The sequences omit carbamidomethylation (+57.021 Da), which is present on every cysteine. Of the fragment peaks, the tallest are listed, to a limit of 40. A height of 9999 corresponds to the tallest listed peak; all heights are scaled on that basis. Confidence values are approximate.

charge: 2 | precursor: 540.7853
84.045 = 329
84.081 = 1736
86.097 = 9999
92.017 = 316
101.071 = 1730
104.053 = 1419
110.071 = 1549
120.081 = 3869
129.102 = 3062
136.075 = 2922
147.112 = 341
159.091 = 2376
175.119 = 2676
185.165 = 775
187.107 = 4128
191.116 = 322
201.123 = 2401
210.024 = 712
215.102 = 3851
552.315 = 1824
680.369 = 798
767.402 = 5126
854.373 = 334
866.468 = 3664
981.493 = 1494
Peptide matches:
#1 VDVSQYITR (99%)
Monoisotopic mass: 1079.5611 Da; Matched intensity: 67%; Backbone bonds with an ion: 6 of 8; Protein: Microcin C transporter-periplasmic binding protein (yejA, Q88FF0); Protein positions: 470-478; Neutral mass: 1079.556 Da; Residues whose order the peaks leave open: Y6-T8
Peak assignments:
175.119 → y1 +R
552.315 → y4 +YIT
680.369 → y5 +Q
767.402 → y6 +S
866.468 → y7 +V
981.493 → y8 +D
215.102 → b2 +VD
187.107 → a2
84.045 → Imm-Q-NH3
86.097 → Imm-L/I
101.071 → Imm-Q
136.075 → Imm-Y

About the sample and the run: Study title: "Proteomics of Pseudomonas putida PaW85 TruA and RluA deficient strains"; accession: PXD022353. The sample originates from Pseudomonas putida KT2440. Recorded for this sample: strain: PaW85 (KT2440 isogenic); material: whole cells; genotype: rluA deletion; medium: M9 glucose + casamino acids; time: mid-log phase. Proteolysis was carried out with trypsin. MS used: LTQ Orbitrap XL.